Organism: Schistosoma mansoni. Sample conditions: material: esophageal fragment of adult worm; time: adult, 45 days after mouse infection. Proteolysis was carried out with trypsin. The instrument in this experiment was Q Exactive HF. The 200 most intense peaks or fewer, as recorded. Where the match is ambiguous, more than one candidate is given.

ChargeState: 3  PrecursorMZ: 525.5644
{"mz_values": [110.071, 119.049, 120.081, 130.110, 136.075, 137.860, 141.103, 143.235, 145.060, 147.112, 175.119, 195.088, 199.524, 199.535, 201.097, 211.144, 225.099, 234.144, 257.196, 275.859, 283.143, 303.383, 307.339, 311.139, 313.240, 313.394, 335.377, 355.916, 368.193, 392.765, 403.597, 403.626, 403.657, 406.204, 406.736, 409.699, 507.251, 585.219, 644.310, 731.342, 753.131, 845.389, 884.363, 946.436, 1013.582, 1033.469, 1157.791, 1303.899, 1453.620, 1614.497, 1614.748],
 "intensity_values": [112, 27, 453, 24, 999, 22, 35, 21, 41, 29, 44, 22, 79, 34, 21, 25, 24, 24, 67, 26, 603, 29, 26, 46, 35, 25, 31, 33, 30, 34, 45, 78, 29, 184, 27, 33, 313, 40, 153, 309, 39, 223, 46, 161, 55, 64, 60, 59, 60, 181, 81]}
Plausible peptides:
* YFSGSSTNSHTGSSR, 99%
Matched intensity: 71%
Cleavages seen: 9 of 14
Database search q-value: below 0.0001
Source protein: Septin (S5XLH6)
Protein positions: 31-45
Order taken from the database: Y1-F2, S3-S5, G12-S14
Identified fragments: y1 = 175.119; y4 = 406.204; y5 = 507.251; y6 = 644.310; y7 = 731.342; y8 = 845.389; y9 = 946.436; y10 = 1033.469; b2 = 311.139; a2 = 283.143; int. SG = 145.060; int. SH = 225.099; immonium H = 110.071; immonium F = 120.081; immonium Y = 136.075